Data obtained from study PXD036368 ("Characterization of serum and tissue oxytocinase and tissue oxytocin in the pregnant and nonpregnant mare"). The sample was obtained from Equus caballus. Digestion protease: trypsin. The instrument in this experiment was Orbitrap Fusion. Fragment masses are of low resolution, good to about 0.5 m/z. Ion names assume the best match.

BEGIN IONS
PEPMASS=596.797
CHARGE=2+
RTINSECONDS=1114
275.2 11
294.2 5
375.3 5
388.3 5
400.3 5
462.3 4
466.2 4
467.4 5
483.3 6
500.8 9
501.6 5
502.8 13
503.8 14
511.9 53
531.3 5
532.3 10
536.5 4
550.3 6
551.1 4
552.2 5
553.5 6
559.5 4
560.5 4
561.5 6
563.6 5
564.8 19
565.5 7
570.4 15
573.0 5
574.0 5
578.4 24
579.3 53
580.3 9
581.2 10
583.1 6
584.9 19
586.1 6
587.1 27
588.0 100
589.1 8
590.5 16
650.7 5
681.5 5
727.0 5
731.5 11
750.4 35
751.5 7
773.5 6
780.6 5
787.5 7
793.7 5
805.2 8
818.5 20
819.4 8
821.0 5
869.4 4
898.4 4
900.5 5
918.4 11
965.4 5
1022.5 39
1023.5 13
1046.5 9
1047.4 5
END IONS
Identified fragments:
275.2: y2
388.3: y3
731.5: y6
818.5: y7
965.4: y8
1022.5: y9
511.9: y9++
462.3: b5
805.2: b8
918.4: b9
1046.5: b10
502.8: y9-H2O++
900.5: b9-H2O
588.0: prec-H2O++
819.4: y7 iso1
1023.5: y9 iso1
1047.4: b10 iso1
Leading candidate: AVGM(ox)SDDLIQK
Conf.: 0.99
Modifications: oxidation on M4
Intensity explained: 42%
Backbone bonds with an ion: 7 of 10
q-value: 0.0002
Protein's organism: Equus caballus
Observed mass: 1191.579 Da